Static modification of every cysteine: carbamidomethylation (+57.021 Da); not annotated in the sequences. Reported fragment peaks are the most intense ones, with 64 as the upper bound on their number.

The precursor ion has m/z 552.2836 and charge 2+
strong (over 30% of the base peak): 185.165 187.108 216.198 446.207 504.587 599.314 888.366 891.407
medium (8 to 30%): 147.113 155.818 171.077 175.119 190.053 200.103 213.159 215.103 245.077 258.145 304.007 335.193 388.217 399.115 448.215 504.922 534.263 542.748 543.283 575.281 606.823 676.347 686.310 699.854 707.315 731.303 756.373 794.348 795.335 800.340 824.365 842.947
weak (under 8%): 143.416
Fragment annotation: 147.113 [y1], 185.165 [a2], 213.159 [b2], 335.193 [y3], 446.207 [y8^2], 543.283 [parent-18^2], 707.315 [y6], 794.348 [y7], 891.407 [y8]
Peptide: VLPSEQDSTK (99%)
Precursor error: +1.8 ppm | Explained intensity: 32% | Cleavages seen: 5 of 9 | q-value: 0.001

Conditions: Sample origin: Bos taurus. The sample: material: hypothalamic arcuate nucleus. Peptides were produced with trypsin as the protease. Acquisition: HCD on Q Exactive HF.